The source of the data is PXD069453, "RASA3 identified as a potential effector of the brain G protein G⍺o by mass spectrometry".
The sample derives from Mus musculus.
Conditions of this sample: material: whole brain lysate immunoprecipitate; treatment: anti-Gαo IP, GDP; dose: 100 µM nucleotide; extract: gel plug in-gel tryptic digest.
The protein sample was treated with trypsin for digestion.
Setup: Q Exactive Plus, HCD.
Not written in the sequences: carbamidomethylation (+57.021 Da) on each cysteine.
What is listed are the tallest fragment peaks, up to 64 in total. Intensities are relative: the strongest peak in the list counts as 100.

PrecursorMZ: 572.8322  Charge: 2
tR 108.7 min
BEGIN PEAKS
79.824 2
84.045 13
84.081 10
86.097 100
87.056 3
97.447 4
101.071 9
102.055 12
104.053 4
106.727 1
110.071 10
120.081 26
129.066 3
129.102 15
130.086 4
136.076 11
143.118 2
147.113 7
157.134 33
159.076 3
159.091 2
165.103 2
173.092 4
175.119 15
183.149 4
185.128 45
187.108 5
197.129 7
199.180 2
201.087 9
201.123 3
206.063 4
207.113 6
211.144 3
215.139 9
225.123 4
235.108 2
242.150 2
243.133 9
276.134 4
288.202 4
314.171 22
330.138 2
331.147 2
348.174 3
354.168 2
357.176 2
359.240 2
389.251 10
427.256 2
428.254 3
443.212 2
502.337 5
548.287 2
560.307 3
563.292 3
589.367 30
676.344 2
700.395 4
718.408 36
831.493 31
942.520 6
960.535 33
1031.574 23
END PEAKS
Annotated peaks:
- y1, 175.119
- y2, 288.202
- y3, 389.251
- y4, 502.337
- y5, 589.367
- y6, 718.408
- y7, 831.493
- y8, 960.535
- y9, 1031.574
- b2, 185.128
- b3, 314.171
- b4, 427.256
- y6-H2O, 700.395
- y8-H2O, 942.520
- a2, 157.134
- int. AE-CO, 173.092
- int. LT-H2O, 197.129
- int. AE, 201.087
- int. SL, 201.123
- int. LT, 215.139
- int. EL-H2O, 225.123
- int. EL, 243.133
- int. AELE, 443.212
- immonium E-H2O, 84.045
- immonium L/I, 86.097
- immonium E, 102.055
Plausible peptides: {"IAELESLTLR": "near certain"}
Chemical formula: C50H89N13O17
Share of listed intensity explained: 73%
Backbone bonds with an ion: 9 of 9
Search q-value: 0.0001
Protein match: ERC protein 2 (Erc2, Q6PH08)
Species: Mus musculus
Precursor neutral mass: 1143.650 Da
Residues the ladder does not order: none